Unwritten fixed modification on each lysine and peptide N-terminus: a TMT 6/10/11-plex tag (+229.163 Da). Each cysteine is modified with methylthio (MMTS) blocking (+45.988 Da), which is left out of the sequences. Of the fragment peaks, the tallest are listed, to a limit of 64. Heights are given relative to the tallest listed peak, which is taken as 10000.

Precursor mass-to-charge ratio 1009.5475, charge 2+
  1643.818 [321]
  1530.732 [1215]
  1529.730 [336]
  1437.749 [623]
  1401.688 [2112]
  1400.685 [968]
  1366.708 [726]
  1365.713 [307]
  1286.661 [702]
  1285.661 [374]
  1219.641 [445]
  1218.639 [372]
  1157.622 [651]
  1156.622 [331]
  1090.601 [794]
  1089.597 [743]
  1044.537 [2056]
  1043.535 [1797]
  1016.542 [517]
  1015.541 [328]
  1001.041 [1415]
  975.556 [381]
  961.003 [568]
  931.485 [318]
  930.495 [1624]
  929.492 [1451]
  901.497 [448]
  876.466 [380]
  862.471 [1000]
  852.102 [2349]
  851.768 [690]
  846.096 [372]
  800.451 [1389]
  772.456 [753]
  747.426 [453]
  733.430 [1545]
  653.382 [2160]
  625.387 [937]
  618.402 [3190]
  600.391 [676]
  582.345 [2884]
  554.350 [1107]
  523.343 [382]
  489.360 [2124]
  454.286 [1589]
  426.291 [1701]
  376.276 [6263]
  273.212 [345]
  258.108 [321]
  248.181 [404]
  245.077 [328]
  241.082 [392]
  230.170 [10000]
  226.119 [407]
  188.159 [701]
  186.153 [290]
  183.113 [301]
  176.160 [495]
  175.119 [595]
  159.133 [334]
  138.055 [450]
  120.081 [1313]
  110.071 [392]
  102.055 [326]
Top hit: E(-h2o)LQAFENIEDEIK, probability 90%
Modified residues: dehydration on E1
Bond coverage: 11 of 12
Taxon: Mus musculus
Order not shown by the fragments: E1-L2
Explained peaks: 102.055 (E immonium), 120.081 (F immonium), 230.170 (cleaved tag), 245.077 (int ED), 376.276 (y1), 426.291 (a2), 454.286 (b2), 489.360 (y2), 554.350 (a3), 582.345 (b3), 600.391 (y3-H2O), 618.402 (y3), 625.387 (a4), 653.382 (b4), 733.430 (y4), 772.456 (a5), 800.451 (b5), 862.471 (y5), 901.497 (a6), 929.492 (b6), 930.495 (b6 M+1), 975.556 (y6), 1001.041 (prec-NH3 2+), 1015.541 (a7), 1043.535 (b7), 1044.537 (b7 M+1), 1089.597 (y7), 1090.601 (y7 M+1), 1156.622 (b8), 1218.639 (y8), 1219.641 (y8 M+1), 1285.661 (b9), 1365.713 (y9), 1400.685 (b10), 1529.730 (b11)

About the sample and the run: The sample analysed here came from Mus musculus. The sample: strain: C57BL/6J; material: quadriceps muscle; extract: TiO2 phosphopeptide enrichment (acetyl-lysine flow-through); sex: male; mixed groups: young, aged, aged + Corylin, pooled reference. Cleavage enzyme: trypsin. The measurements were made on Orbitrap Fusion Lumos.